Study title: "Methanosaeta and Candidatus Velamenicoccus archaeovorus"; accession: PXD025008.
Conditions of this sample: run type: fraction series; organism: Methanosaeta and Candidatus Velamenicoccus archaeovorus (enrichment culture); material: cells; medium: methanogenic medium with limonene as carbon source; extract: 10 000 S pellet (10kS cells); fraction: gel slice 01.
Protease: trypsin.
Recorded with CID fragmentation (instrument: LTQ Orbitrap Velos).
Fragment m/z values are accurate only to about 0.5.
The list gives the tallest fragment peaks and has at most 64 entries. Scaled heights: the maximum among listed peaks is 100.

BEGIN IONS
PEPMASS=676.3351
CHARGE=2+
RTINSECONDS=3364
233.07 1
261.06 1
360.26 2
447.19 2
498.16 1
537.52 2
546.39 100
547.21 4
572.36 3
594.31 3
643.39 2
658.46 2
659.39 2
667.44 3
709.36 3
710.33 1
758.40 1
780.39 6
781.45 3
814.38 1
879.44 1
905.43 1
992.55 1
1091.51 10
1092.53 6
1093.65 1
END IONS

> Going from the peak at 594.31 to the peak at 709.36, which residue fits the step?
Peak-to-peak difference 115.05; matches aspartate (D), residue mass 115.03.

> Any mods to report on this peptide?
No, nothing to report.

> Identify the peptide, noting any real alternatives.
1. FLPDVADFSGQR - 0.99

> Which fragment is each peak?
y(3) 360.26
y(10)-H2O++ 537.52
y(10)++ 546.39
b(5) 572.36
y(5) 594.31
b(6) 643.39
parent-H2O++ 667.44
y(6) 709.36
y(6) iso1 710.33
b(7) 758.40
y(7) 780.39
y(7) iso1 781.45
b(8) 905.43
b(9) 992.55
y(10) 1091.51
y(10) iso1 1092.53

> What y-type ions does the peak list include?
y3, y5, y6, y7 and y10.

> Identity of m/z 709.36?
The peak at m/z 709.36 comes from y(6), that is, the last 6 residues (DFSGQR), charge 1+.

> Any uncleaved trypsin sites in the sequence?
Zero.

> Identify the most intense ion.
The ion at m/z 546.39 is y(10)++, corresponding to the last 10 residues (PDVADFSGQR), charge 2+.